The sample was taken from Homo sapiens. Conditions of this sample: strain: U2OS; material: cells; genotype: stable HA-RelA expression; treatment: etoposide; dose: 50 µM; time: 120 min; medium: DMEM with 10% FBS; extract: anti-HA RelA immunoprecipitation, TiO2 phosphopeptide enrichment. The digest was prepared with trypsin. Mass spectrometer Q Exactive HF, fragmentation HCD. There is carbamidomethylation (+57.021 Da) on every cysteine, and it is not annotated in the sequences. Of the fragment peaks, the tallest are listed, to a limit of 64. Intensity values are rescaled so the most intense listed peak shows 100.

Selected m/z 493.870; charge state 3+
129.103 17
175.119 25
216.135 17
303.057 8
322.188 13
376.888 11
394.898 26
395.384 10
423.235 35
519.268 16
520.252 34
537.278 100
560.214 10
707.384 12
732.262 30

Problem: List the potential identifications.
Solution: SKS(ph)CDDGLNTFR - 90%; else S(ph)KSCDDGLNTFR - 10%
The doubt is over which residue is modified.

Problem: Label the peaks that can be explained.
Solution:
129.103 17 none
175.119 25 y1
216.135 17 b2
303.057 8 none
322.188 13 y2
376.888 11 none
394.898 26 none
395.384 10 none
423.235 35 y3
519.268 16 y4-H2O
520.252 34 y4-NH3
537.278 100 y4
560.214 10 b5-H3PO4
707.384 12 y6
732.262 30 b7-H3PO4

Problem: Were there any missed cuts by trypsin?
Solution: Missed cleavage count: 1; located after K2.